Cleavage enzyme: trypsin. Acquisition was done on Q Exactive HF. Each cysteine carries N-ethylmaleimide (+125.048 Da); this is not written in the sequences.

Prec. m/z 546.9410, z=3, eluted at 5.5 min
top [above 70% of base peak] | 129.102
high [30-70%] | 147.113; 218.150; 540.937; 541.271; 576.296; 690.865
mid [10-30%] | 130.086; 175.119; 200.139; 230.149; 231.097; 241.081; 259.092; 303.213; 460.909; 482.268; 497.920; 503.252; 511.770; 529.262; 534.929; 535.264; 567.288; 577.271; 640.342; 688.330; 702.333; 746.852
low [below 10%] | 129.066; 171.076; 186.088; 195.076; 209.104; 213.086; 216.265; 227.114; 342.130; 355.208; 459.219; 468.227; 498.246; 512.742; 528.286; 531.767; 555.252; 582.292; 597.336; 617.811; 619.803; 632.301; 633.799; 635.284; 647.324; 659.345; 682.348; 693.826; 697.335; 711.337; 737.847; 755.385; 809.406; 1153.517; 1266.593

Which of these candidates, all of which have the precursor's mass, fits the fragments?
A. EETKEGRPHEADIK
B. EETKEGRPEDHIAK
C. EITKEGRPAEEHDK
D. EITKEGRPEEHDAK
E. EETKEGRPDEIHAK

Answer E: EETKEGRPDEIHAK. How many b and y ions match? 9 for A, 11 for B, 3 for C, 5 for D and 13 for E.

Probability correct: 0.99
Peak annotations: 147.113 = y1 +K, 218.150 = y2 +A, 355.208 = y3 +H, 597.336 = y5 +EI, 809.406 = y7 +PD, 511.770 = y9^2 +GR, 576.296 = y10^2 +E, 640.342 = y11^2 +K, 690.865 = y12^2 +T, 460.909 = y12^3, 755.385 = y13^2 +E, 259.092 = b2 +EE, 711.337 = b12^2, 746.852 = b13^2 +A, 129.102 = y1-18, 130.086 = y1-17, 200.139 = y2-18, 503.252 = y9-17^2, 567.288 = y10-18^2, 682.348 = y12-17^2, 241.081 = b2-18, 342.130 = b3-18, 512.742 = b9-18^2, 1153.517 = b10-18, 1266.593 = b11-18, 633.799 = b11-18^2, 702.333 = b12-18^2, 737.847 = b13-18^2, 231.097 = a2, 540.937 = precursor-18^3, 541.271 = precursor-17^3, 209.104 = HA internal, 213.086 = PD internal, 230.149 = TK internal